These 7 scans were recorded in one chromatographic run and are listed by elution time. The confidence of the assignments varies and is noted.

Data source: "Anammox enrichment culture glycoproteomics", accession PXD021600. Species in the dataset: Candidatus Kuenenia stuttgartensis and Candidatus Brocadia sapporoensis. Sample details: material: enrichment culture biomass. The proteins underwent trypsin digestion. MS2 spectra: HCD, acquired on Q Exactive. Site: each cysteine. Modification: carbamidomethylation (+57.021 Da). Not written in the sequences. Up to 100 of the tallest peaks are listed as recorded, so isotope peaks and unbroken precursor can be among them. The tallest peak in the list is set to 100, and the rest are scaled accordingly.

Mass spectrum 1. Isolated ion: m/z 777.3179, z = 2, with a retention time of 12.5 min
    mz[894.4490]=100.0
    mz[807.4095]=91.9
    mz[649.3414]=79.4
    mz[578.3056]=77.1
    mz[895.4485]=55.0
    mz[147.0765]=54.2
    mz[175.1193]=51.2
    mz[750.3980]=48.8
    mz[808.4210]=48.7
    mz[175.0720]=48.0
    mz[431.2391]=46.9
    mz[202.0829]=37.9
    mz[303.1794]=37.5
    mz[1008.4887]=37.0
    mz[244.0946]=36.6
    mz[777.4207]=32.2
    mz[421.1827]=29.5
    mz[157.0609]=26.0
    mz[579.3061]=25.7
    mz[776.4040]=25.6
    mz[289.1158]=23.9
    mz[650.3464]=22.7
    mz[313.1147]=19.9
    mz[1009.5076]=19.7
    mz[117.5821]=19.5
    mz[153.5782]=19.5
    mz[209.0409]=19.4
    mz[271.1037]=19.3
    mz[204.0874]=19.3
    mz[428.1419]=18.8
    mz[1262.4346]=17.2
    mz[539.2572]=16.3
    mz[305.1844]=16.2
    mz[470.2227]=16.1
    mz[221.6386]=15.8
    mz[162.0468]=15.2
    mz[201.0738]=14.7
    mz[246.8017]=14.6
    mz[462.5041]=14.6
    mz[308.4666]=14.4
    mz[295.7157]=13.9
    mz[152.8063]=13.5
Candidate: none found

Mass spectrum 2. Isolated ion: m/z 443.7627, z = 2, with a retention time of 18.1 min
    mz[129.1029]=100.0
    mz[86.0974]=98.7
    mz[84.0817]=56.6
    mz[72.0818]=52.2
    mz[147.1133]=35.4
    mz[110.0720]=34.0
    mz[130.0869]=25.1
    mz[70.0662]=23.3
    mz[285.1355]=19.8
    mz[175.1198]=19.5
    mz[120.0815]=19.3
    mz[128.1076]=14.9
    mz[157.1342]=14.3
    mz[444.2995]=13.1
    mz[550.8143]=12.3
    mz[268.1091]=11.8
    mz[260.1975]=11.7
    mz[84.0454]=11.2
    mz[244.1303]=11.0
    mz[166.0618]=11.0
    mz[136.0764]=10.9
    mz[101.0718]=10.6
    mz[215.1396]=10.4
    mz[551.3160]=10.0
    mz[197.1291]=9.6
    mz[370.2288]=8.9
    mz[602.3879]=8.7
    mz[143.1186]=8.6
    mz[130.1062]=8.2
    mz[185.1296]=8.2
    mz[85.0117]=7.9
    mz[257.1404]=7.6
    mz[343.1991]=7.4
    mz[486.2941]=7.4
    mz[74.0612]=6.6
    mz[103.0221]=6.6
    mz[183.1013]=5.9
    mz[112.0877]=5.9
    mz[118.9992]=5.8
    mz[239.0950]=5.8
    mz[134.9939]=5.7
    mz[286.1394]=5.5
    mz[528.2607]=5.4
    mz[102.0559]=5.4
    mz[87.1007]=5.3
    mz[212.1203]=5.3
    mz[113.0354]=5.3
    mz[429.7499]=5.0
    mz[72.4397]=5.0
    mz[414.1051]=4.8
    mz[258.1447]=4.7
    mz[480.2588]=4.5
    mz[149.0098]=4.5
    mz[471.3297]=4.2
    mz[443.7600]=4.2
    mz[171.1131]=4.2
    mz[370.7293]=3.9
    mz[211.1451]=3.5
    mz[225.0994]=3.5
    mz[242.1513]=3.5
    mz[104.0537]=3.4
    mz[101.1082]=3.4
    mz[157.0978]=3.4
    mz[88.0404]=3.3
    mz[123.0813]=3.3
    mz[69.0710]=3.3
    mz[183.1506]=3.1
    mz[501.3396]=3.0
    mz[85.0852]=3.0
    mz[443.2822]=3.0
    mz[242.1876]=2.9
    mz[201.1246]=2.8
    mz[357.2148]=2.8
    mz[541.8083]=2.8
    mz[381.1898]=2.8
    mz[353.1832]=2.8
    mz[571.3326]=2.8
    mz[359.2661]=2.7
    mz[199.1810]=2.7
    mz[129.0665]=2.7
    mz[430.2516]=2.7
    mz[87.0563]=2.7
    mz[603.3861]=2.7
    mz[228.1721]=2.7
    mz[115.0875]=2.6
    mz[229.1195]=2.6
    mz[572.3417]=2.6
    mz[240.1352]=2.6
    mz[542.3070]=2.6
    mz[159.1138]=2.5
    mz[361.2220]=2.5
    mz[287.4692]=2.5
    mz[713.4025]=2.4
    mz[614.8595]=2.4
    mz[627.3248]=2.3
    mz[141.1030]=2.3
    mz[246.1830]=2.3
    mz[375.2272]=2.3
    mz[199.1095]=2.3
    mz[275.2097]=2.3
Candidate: FHSGVVLK
Est. probability: 0.60
Assigned peaks: 72.0818 [immonium V]; 84.0817 [immonium K-NH3]; 85.0852 [immonium K-NH3+i]; 86.0974 [immonium L/I]; 87.1007 [immonium L/I+i]; 101.1082 [immonium K]; 110.0720 [immonium H]; 120.0815 [immonium F]; 129.1029 [y1-H2O]; 130.0869 [y1-NH3]; 130.1062 [y1-H2O+i]; 147.1133 [y1]; 242.1876 [y2-H2O]; 244.1303 [SGV internal]; 257.1404 [a2]; 260.1975 [y2]; 285.1355 [b2]; 286.1394 [b2+i]; 343.1991 [SGVV internal]; 359.2661 [y3]; 361.2220 [y7-H2O^2]; 370.2288 [y7^2]; 370.7293 [y7^2+i]; 381.1898 [HSGV internal]; 443.7600 [precursor^2]; 528.2607 [b5]; 602.3879 [y6]; 603.3861 [y6+i]; 627.3248 [b6]

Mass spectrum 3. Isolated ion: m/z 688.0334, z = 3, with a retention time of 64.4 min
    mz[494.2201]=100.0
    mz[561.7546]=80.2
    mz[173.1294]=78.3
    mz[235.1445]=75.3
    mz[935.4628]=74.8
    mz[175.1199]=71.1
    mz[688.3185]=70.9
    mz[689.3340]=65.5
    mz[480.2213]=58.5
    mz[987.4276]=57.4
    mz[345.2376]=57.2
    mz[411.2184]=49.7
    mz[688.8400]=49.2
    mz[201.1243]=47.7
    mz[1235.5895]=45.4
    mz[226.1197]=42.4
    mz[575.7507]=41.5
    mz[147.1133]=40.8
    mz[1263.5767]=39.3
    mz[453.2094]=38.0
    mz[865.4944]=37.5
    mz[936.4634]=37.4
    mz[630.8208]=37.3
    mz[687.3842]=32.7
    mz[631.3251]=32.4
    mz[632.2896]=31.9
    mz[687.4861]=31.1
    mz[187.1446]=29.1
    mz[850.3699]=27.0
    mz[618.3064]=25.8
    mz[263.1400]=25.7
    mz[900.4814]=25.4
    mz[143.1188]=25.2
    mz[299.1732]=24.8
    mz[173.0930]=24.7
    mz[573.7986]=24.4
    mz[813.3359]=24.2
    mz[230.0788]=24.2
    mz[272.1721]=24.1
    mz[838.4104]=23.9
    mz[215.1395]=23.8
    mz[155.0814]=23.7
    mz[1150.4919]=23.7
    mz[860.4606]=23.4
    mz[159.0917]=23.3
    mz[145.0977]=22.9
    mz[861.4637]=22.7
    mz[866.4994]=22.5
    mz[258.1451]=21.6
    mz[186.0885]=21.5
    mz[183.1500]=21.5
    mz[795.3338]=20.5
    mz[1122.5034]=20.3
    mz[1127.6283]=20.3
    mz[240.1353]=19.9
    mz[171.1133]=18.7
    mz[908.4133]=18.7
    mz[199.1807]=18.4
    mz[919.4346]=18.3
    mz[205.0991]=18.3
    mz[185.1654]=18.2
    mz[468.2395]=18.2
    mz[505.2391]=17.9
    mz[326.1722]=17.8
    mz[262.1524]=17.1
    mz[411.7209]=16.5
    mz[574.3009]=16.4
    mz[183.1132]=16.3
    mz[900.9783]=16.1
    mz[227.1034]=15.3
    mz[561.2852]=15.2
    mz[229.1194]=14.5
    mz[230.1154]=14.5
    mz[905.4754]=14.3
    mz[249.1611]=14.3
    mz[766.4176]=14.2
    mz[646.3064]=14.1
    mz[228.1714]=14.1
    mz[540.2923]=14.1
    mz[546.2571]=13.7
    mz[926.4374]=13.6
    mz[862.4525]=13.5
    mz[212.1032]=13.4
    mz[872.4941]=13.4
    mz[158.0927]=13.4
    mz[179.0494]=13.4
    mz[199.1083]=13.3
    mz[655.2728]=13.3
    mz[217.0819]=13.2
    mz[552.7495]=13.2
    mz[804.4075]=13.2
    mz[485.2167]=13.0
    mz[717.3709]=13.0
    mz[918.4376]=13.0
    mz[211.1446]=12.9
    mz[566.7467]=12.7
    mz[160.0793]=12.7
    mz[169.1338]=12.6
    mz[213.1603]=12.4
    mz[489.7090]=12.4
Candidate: YVVARPVNIDPGYINESR
Est. probability: 0.80
Assigned peaks: 158.0927 [y1-NH3]; 175.1199 [y1]; 235.1445 [a2]; 262.1524 [y2]; 263.1400 [b2]; 468.2395 [y8^2]; 505.2391 [y4]; 838.4104 [y7]; 900.4814 [y16^2]; 900.9783 [y16^2+i]; 918.4376 [y8-NH3]; 935.4628 [y8]; 936.4634 [y8+i]; 1127.6283 [b10]

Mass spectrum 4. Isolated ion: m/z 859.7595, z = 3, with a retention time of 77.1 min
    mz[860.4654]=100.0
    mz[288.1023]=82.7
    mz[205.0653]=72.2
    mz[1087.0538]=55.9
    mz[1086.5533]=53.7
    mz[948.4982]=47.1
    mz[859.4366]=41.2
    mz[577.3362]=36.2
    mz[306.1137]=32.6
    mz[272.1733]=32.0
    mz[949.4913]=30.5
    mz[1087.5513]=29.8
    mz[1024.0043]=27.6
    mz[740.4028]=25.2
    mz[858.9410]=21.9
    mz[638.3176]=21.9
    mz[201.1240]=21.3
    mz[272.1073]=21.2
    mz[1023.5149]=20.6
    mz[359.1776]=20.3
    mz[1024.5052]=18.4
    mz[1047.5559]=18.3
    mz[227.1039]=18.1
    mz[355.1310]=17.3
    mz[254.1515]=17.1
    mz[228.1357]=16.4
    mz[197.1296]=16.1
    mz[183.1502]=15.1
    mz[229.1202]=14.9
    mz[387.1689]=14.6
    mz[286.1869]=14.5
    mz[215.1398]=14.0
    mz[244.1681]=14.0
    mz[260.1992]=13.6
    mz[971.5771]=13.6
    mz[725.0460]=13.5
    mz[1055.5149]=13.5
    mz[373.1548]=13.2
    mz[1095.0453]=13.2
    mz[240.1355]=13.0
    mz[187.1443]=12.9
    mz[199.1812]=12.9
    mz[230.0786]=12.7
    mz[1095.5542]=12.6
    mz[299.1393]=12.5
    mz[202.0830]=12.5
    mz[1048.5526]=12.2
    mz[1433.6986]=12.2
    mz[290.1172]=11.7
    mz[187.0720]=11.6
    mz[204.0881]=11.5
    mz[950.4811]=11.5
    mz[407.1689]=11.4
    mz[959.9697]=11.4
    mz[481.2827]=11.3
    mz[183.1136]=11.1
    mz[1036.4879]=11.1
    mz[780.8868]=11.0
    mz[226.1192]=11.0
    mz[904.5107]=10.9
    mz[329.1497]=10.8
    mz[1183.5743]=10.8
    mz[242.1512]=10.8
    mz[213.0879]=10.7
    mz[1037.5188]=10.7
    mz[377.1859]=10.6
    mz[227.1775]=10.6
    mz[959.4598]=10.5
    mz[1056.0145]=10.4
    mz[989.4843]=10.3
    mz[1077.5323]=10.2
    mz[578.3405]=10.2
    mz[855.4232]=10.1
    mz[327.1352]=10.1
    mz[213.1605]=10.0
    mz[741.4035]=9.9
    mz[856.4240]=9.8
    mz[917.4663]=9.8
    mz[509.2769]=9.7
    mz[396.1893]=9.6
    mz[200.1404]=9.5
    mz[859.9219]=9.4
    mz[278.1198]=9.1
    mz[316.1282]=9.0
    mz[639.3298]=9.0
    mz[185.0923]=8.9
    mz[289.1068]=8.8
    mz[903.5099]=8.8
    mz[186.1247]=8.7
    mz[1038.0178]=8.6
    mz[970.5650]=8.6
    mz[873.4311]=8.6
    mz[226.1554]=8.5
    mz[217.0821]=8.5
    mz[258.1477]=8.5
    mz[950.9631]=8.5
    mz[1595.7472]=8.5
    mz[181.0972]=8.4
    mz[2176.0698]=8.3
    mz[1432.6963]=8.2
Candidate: no confident match

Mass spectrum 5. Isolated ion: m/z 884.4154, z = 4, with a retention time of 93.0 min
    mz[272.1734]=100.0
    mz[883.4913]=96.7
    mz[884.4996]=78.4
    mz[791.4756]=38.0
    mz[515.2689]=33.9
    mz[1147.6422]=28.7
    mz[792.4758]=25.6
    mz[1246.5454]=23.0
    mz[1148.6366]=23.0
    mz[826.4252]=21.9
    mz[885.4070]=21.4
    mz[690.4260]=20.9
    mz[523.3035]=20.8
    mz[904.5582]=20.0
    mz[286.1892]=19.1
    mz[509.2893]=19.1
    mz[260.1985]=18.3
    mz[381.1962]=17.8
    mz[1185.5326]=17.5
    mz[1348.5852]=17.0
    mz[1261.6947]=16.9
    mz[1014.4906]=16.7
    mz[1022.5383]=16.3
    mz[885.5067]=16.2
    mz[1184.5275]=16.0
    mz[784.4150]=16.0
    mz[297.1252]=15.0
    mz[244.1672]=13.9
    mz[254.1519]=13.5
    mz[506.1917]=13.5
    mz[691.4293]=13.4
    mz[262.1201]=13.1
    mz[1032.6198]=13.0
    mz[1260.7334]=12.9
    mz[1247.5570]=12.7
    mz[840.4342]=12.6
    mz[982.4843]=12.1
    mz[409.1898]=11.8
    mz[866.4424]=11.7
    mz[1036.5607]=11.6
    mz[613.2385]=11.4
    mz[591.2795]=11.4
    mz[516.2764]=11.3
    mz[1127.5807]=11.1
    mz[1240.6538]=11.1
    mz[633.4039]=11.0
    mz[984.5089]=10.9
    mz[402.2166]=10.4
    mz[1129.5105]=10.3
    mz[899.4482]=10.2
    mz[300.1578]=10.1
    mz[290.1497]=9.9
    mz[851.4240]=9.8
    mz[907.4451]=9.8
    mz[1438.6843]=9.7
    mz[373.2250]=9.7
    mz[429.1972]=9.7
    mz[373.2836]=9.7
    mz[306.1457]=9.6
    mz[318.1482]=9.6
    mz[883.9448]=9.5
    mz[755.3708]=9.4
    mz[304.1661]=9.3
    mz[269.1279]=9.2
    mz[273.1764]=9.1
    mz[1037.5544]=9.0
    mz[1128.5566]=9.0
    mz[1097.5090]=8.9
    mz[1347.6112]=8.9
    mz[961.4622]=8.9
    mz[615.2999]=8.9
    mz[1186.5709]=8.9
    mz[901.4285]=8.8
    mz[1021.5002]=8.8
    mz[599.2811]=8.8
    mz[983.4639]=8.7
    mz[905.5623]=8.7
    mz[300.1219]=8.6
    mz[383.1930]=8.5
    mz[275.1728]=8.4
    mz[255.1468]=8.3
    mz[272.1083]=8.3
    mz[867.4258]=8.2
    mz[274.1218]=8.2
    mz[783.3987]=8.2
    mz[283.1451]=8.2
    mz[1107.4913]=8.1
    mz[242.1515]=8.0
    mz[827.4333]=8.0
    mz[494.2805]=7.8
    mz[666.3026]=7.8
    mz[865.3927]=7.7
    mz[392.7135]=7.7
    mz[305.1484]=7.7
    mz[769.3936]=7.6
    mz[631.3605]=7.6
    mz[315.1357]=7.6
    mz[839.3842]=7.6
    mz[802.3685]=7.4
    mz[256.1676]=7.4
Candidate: unassigned

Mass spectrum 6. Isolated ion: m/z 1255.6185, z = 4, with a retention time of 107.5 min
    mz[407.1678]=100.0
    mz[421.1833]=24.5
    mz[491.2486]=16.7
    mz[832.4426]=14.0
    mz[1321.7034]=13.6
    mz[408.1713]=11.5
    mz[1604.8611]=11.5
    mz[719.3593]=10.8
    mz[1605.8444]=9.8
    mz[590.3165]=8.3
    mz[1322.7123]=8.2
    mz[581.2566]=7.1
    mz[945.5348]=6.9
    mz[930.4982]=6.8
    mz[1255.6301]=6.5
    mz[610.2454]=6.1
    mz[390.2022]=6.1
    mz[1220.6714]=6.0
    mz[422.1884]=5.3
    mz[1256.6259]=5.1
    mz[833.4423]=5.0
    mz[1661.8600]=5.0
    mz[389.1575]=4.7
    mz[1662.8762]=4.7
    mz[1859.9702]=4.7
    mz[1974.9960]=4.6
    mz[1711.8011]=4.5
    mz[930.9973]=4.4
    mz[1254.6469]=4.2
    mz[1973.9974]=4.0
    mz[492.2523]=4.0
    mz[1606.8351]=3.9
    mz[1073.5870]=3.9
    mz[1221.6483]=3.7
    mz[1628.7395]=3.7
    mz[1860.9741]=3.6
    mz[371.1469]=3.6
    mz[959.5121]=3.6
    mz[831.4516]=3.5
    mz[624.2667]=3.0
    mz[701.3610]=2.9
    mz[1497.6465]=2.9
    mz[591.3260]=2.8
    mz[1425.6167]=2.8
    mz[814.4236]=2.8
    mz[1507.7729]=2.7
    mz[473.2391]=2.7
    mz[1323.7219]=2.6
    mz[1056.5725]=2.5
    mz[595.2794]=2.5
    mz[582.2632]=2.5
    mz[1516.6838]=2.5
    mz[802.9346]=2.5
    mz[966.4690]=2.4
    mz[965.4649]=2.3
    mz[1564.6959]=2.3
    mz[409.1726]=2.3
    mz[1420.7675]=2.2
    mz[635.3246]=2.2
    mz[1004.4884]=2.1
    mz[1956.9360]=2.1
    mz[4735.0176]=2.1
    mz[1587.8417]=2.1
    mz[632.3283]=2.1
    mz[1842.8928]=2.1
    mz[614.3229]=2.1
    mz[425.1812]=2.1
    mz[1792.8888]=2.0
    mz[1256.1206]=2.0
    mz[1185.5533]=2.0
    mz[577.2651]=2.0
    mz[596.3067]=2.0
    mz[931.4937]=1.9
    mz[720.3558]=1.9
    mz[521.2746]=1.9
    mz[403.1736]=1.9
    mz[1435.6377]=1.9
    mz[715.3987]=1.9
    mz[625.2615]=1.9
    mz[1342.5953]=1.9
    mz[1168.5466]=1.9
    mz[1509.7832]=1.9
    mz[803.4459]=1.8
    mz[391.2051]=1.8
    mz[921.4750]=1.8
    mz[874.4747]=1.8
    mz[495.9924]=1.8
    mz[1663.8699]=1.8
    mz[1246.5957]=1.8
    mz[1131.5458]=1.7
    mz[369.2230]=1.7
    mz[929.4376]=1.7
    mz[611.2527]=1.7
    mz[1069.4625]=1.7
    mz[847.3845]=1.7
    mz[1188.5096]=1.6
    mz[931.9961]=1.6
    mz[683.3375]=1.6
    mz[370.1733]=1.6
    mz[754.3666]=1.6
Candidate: no confident match

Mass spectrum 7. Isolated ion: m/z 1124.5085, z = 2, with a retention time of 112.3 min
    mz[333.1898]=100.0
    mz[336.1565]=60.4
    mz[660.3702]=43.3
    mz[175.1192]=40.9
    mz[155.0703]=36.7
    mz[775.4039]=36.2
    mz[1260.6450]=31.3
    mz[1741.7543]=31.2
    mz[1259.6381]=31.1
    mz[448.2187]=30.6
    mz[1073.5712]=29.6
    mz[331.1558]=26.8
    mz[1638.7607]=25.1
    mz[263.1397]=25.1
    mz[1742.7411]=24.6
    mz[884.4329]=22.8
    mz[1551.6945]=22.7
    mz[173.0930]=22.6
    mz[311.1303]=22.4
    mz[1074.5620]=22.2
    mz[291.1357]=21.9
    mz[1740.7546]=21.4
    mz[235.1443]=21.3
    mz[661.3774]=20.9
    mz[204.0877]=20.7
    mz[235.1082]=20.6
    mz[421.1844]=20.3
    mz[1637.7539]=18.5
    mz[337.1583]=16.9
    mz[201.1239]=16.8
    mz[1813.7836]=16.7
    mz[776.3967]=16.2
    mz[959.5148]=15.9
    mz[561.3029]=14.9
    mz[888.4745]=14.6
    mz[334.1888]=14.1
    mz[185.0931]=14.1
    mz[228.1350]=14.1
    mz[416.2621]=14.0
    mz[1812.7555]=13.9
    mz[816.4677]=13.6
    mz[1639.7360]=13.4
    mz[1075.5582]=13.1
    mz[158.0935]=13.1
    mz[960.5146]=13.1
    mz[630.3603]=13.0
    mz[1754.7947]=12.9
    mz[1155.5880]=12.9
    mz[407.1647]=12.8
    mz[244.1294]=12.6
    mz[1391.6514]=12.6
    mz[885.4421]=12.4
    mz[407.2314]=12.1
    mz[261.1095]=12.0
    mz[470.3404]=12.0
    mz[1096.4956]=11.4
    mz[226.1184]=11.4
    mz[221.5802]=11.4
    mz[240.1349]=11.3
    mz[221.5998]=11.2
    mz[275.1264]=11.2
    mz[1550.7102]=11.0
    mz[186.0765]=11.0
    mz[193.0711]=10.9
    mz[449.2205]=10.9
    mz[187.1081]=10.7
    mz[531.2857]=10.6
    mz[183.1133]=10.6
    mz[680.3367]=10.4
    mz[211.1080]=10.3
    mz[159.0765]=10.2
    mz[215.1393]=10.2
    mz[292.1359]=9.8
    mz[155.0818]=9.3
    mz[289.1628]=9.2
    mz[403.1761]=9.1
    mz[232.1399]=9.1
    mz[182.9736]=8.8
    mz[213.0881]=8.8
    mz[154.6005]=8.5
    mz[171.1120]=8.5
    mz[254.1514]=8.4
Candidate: none found